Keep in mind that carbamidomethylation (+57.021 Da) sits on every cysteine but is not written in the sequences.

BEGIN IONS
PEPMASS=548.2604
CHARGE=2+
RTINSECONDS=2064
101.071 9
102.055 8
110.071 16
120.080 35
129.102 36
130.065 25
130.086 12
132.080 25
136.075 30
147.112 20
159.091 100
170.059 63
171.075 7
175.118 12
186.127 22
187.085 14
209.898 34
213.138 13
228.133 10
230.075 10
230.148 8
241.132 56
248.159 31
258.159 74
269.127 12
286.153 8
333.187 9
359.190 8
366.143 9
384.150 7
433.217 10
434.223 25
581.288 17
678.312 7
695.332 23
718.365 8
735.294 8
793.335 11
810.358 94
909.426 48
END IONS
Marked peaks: 147.112 y1; 248.159 y2; 434.223 y4; 581.288 y5; 695.332 y6; 810.358 y7; 909.426 y8; 286.153 b2; 129.102 y1-H2O; 130.086 y1-NH3; 230.148 y2-H2O; 359.190 y3-H2O; 678.312 y6-NH3; 793.335 y7-NH3; 258.159 a2; 230.075 int DN; 102.055 imm(E); 120.080 imm(F); 159.091 imm(W)
Possible sequences: {"WVDNFGETK": "confident, 99%"}
Formula: C50H70N12O16
Calculated monoisotopic mass: 1094.5033 Da
Bond coverage: 7 of 8
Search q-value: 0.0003
Measured neutral mass: 1094.506 Da

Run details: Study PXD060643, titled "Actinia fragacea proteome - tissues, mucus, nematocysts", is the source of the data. This sample is of Actinia fragacea origin. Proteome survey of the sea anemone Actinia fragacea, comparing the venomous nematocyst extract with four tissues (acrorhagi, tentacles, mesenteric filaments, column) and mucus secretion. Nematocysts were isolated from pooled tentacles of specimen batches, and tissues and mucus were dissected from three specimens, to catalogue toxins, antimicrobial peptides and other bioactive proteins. Experimental condition: extract: SDT buffer protein extract, trypsin digest. Cleavage enzyme: trypsin. The experiment used Q Exactive HF as its mass spectrometer.